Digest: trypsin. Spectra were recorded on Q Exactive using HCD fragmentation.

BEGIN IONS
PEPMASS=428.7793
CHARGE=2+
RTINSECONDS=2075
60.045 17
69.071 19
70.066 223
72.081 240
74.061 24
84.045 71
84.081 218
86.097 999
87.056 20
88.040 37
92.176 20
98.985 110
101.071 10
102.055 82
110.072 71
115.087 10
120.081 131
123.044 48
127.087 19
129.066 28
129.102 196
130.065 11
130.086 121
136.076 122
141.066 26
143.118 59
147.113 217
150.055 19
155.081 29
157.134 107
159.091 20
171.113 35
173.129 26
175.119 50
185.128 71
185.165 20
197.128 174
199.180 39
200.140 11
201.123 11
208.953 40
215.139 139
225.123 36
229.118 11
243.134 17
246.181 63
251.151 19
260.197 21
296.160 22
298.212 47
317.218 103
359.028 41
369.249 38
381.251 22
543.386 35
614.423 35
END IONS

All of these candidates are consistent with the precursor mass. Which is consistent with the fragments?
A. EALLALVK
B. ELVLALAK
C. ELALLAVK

C: ELALLAVK. Matched b and y ions per candidate: 3 for A, 3 for B and 6 for C.

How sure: firm
Interpreted peaks:
m/z 72.081: imm. V
m/z 84.045: imm. E-H2O
m/z 84.081: imm. K-NH3
m/z 86.097: imm. L/I
m/z 102.055: a1
m/z 129.102: y1-H2O
m/z 130.086: y1-NH3
m/z 143.118: int(AV-CO)
m/z 147.113: y1
m/z 157.134: int(LA-CO)
m/z 171.113: int(AV)
m/z 185.128: int(LA)
m/z 215.139: a2
m/z 225.123: b2-H2O
m/z 243.134: b2
m/z 246.181: y2
m/z 296.160: b3-H2O
m/z 298.212: int(LAL)
m/z 317.218: y3
m/z 369.249: int(ALLA)
m/z 543.386: y5
m/z 614.423: y6